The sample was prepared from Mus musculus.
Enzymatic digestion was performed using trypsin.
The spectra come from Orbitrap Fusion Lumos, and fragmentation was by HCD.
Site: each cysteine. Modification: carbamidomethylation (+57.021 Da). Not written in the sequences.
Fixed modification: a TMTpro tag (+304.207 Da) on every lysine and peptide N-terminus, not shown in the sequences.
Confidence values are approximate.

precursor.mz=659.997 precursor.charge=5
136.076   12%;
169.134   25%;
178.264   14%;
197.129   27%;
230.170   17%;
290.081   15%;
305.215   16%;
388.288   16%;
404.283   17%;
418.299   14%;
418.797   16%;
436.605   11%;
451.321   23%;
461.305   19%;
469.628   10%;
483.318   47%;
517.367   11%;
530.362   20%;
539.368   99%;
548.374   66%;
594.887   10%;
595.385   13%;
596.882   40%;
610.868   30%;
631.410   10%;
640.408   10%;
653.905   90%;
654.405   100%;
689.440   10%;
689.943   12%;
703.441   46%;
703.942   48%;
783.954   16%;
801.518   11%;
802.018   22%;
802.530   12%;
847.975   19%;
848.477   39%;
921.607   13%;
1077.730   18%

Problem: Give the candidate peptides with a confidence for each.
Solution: VKELNNVCEPVVTQPKPK (99%)

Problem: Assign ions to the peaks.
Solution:
y1: 451.321
y2: 548.374
y4: 1077.730
y4++: 539.368
y9++: 801.518
b1: 404.283
b2++: 418.797
b3++: 483.318
b5++: 596.882
b6++: 653.905
b7++: 703.441
b9++: 847.975
y2-H2O: 530.362
y5-NH3++: 594.887
int. PV-CO: 169.134
int. PV: 197.129
int. CE: 290.081
whole tag: 305.215
y5-NH3++ M+1: 595.385
b6++ M+1: 654.405
b7++ M+1: 703.942

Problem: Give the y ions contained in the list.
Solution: y1, y2, y4 and y9.

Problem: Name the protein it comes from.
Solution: Heat shock protein 105 kDa (Hsph1, Q61699), residues 790 to 807.

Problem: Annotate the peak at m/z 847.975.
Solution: Assignment for m/z 847.975: b9++, i.e. the first 9 residues (VKELNNVCE), charge 2+.